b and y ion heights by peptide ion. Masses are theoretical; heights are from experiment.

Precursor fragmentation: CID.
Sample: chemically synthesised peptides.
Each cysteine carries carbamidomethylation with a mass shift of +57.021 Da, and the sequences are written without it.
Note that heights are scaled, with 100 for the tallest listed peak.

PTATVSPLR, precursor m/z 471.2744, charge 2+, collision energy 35
(175.119,9) y1,
(199.108,23) b2,
(270.145,12) b3,
(286.182,3) y5^2,
(288.203,2) y2,
(336.706,3) y6^2,
(371.193,19) b4,
(372.224,5) y7^2,
(385.256,20) y3,
(422.748,4) y8^2,
(557.293,7) b6,
(571.356,46) y5,
(654.346,2) b7,
(672.404,49) y6,
(743.441,100) y7,
(767.430,2) b8,
(844.489,24) y8

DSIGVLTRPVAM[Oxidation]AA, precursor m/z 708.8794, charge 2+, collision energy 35
(308.127,5) y3,
(316.150,1) b3,
(373.172,5) b4,
(379.165,8) y4,
(472.240,17) b5,
(473.263,3) y9^2,
(522.797,1) y10^2,
(551.308,5) y11^2,
(555.319,2) b11^2,
(575.286,79) y6,
(585.324,13) b6,
(607.850,13) y12^2,
(628.837,77) b12^2,
(651.366,3) y13^2,
(664.356,83) b13^2,
(686.372,25) b7,
(731.387,27) y7,
(832.435,37) y8,
(842.473,100) b8,
(939.526,1) b9,
(945.519,53) y9,
(1038.594,19) b10,
(1044.587,5) y10,
(1101.609,10) y11,
(1109.631,15) b11,
(1256.667,2) b12

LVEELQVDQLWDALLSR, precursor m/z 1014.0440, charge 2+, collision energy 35
(342.202,3) b3,
(375.235,27) y3,
(471.245,11) b4,
(488.319,18) y4,
(559.356,19) y5,
(584.329,17) b5,
(674.383,57) y6,
(712.388,22) b6,
(722.383,1) y12^2,
(811.456,44) b7,
(843.446,2) y14^2,
(860.462,70) y7,
(907.968,18) y15^2,
(926.483,17) b8,
(957.502,2) y16^2,
(973.547,32) y8,
(1054.542,15) b9,
(1101.605,21) y9,
(1167.626,41) b10,
(1216.632,100) y10,
(1315.700,51) y11,
(1353.705,25) b11,
(1443.759,30) y12,
(1468.732,9) b12,
(1539.769,17) b13,
(1556.843,9) y13,
(1652.853,24) b14,
(1685.886,2) y14,
(1765.937,17) b15,
(1814.928,2) y15,
(1852.969,4) b16

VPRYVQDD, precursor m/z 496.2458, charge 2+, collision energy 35
(197.128,2) b2,
(249.072,24) y2,
(308.184,1) b5^2,
(353.230,4) b3,
(372.214,12) b6^2,
(377.130,9) y3,
(398.185,2) y6^2,
(429.727,100) b7^2,
(446.712,32) y7^2,
(476.199,8) y4,
(516.293,5) b4,
(615.361,31) b5,
(639.262,4) y5,
(743.420,61) b6,
(795.363,6) y6,
(858.447,6) b7,
(892.416,10) y7

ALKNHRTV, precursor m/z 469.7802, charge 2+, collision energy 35
(185.128,5) b2,
(219.134,1) y2,
(313.223,9) b3,
(313.672,2) y5^2,
(360.717,14) b6^2,
(375.235,14) y3,
(377.720,100) y6^2,
(411.241,23) b7^2,
(427.266,13) b4,
(434.262,19) y7^2,
(512.294,48) y4,
(564.325,8) b5,
(626.337,94) y5,
(720.426,4) b6,
(754.432,16) y6

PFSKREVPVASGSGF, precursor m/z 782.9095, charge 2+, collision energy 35
(310.140,2) y3,
(332.160,1) b3,
(367.161,2) y4,
(454.193,10) y5,
(471.264,1) b8^2,
(520.798,3) b9^2,
(525.230,11) y6,
(556.317,7) b10^2,
(599.833,17) b11^2,
(616.357,3) b5,
(617.333,3) y12^2,
(624.299,2) y7,
(628.343,15) b12^2,
(660.849,6) y13^2,
(671.859,35) b13^2,
(700.370,34) b14^2,
(721.352,62) y8,
(734.383,6) y14^2,
(745.399,9) b6,
(820.420,5) y9,
(844.468,100) b7,
(941.520,4) b8,
(1040.589,39) b9,
(1105.564,5) y11,
(1111.626,34) b10,
(1198.658,5) b11,
(1233.659,2) y12,
(1255.679,2) b12,
(1320.691,4) y13

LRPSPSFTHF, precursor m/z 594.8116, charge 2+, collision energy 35
(270.192,16) b2,
(303.145,26) y2,
(404.193,9) y3,
(411.693,2) y7^2,
(443.743,9) b8^2,
(454.277,5) b4,
(460.219,2) y8^2,
(512.272,82) b9^2,
(538.270,2) y9^2,
(551.330,3) b5,
(638.362,7) b6,
(735.346,8) y6,
(785.430,30) b7,
(886.478,100) b8,
(919.431,38) y8,
(1023.537,4) b9

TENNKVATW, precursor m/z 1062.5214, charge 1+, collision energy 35
(459.183,6) b4,
(476.250,2) y4,
(587.278,28) b5,
(604.345,7) y5,
(686.347,97) b6,
(718.388,5) y6,
(757.384,64) b7,
(832.431,17) y7,
(858.432,100) b8,
(961.474,1) y8

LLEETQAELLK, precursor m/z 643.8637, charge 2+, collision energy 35
(227.175,20) b2,
(260.197,7) y2,
(356.218,9) b3,
(373.281,13) y3,
(401.737,3) y7^2,
(485.261,11) b4,
(502.324,18) y4,
(530.780,15) y9^2,
(573.361,25) y5,
(586.308,6) b5,
(587.322,15) y10^2,
(701.419,20) y6,
(714.367,8) b6,
(785.404,10) b7,
(802.467,37) y7,
(914.447,11) b8,
(931.509,40) y8,
(1027.531,9) b9,
(1060.552,100) y9,
(1140.615,15) b10,
(1173.636,3) y10

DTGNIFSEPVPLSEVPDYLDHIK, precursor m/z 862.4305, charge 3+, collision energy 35
(388.146,2) b4,
(501.230,12) b5,
(648.299,4) b6,
(658.330,1) y11^2,
(735.331,2) b7,
(763.398,12) y13^2,
(788.430,2) y6,
(925.980,10) y16^2,
(969.496,35) y17^2,
(1000.510,17) y8,
(1043.031,100) y18^2,
(1060.495,3) b10,
(1099.578,15) y9,
(1157.547,2) b11,
(1185.105,2) y21^2,
(1315.653,1) y11,
(1525.790,2) y13

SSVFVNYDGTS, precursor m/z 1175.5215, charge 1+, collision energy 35
(421.208,1) b4,
(520.277,8) b5,
(542.209,2) y5,
(634.320,13) b6,
(656.252,39) y6,
(755.321,14) y7,
(797.383,44) b7,
(902.389,29) y8,
(912.410,36) b8,
(969.431,13) b9,
(1001.457,10) y9,
(1070.479,100) b10

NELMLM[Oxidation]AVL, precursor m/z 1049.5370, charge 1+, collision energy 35
(357.177,1) b3,
(562.327,6) y5,
(601.301,2) b5,
(748.337,8) b6,
(806.451,2) y7,
(819.374,23) b7,
(918.442,100) b8

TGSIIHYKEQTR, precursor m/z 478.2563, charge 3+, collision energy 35
(159.076,3) b2,
(246.108,2) b3,
(331.185,2) y5^2,
(386.703,3) b7^2,
(412.717,6) y6^2,
(472.277,100) b5,
(533.268,3) y4,
(537.788,17) y8^2,
(594.330,15) y9^2,
(637.846,44) y10^2,
(661.363,2) y5,
(666.357,21) y11^2,
(772.399,9) b7

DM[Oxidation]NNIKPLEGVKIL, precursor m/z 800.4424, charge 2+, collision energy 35
(263.070,2) b2,
(373.281,6) y3,
(472.349,1) y4,
(491.155,5) b4,
(529.371,4) y5,
(555.368,2) y10^2,
(564.771,2) b10^2,
(604.240,22) b5,
(614.306,3) b11^2,
(658.413,4) y6,
(669.411,27) y12^2,
(678.353,11) b12^2,
(732.334,4) b6,
(734.895,100) b13^2,
(742.929,28) y13^2,
(771.497,2) y7,
(868.550,19) y8,
(942.471,4) b8,
(996.645,11) y9,
(1071.514,8) b9,
(1109.729,2) y10,
(1128.535,4) b10,
(1223.772,2) y11,
(1227.604,34) b11,
(1355.699,3) b12